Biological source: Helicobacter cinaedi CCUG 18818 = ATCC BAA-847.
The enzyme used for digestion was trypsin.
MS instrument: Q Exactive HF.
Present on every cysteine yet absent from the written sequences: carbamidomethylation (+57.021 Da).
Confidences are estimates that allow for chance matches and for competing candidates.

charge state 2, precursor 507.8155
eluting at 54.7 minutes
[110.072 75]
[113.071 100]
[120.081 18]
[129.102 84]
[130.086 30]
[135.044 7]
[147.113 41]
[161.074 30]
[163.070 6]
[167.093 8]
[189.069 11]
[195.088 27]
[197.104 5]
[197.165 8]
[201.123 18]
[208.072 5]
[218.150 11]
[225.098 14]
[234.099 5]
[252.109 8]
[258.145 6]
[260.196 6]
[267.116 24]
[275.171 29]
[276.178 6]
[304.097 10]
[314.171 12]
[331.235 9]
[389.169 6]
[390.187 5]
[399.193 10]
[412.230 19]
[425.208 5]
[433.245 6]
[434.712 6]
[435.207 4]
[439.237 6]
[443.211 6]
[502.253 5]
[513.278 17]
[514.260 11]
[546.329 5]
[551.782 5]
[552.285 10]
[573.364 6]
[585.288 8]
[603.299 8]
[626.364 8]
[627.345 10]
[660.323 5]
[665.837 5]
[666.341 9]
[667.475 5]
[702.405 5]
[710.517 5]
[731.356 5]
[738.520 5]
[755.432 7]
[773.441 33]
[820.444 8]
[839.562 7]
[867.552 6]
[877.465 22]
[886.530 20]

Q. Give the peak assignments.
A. 147.113 = y1, 260.196 = y2, 331.235 = y3, 573.364 = y5, 702.405 = y6, 773.441 = y7, 886.530 = y8, 755.432 = b7, 129.102 = y1-H2O, 130.086 = y1-NH3

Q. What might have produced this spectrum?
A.
1. KLAELEALK (confidence 99%)

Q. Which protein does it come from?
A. Large ribosomal subunit protein bL9 (rplI, A0AAI8MLI0), residues 53 to 61.

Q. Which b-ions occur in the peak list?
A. b7.

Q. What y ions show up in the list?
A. y1, y2, y3, y5, y6, y7 and y8.